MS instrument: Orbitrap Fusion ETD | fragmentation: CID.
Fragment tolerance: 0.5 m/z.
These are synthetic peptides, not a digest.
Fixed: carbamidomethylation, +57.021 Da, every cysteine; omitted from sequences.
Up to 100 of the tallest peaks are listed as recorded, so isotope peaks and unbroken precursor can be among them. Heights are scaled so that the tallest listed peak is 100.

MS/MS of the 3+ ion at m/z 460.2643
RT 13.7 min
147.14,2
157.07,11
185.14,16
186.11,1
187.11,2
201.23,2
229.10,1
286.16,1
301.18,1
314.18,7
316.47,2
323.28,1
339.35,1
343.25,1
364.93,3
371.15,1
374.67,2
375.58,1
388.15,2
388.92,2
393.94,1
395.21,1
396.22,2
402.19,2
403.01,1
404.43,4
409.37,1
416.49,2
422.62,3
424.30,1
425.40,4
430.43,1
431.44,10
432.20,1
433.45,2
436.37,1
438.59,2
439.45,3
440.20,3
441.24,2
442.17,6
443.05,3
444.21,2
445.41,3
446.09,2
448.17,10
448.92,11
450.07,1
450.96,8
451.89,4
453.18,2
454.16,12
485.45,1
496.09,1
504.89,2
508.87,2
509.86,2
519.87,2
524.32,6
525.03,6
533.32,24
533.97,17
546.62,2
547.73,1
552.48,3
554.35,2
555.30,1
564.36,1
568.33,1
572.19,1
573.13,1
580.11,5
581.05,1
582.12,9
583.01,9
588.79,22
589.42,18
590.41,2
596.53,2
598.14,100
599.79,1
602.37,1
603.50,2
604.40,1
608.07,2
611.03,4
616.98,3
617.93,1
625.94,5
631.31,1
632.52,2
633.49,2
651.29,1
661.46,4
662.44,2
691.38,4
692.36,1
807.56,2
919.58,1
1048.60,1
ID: [+26.0157]-SAEGSNPPKPLKK, probability 85%; alternatively anything else, probability 15%
Modifications: an acetaldehyde adduct on the N-terminus; Mass error: +6.8 ppm; Intensity explained: 44%; Bonds covered: 7 of 12; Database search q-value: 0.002
What each peak is:
- 388.15: y3
- 404.43: y7++
- 504.89: y9++
- 533.32: y10++
- 598.14: y11++
- 185.14: b2
- 314.18: b3
- 448.17: b9++
- 616.98: b12++
- 588.79: y11-H2O++
- 440.20: b5-H2O
- 157.07: a2